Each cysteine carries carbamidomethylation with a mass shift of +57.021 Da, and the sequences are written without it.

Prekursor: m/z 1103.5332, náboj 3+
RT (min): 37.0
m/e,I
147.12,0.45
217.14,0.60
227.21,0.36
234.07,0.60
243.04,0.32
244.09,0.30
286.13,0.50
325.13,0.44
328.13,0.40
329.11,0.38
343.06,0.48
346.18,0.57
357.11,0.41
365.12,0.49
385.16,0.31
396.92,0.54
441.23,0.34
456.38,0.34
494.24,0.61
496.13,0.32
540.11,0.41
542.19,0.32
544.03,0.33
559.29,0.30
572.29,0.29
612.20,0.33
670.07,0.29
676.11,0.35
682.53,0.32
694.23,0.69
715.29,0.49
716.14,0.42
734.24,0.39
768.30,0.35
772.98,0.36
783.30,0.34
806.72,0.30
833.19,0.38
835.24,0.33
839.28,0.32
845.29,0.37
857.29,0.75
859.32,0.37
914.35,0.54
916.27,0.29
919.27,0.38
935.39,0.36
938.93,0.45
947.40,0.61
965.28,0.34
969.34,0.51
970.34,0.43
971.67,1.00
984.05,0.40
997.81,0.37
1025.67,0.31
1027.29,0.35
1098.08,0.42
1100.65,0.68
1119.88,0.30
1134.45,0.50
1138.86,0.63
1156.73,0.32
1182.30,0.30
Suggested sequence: TAIAVGMAQALGTETPFTSMSGSEIYSLEMSK (prob. 90%)
Error: +3.5 ppm; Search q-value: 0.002; From protein: RuvB-like helicase 2 (rept, Q9V3K3); Taxon: Drosophila melanogaster; Residues the ladder does not order: T1-I3, V5-A8, Q9-A10, L11-E14, P16-I25, S27-L28
Peak labels: y7 at 857.29, y6 at 694.23, y17(2+) at 947.40, y4 at 494.24, y2 at 234.07, b10 at 914.35, b3 at 286.13, b8 at 715.29, y3 at 365.12, y1 at 147.12, b4 at 357.11, y18(2+) at 997.81

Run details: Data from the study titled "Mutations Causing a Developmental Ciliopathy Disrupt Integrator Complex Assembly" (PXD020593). Species listed for the study: Drosophila melanogaster and Homo sapiens. Proteins were digested with trypsin. Acquired on Orbitrap Fusion. Fragment tolerance: 0.5 m/z.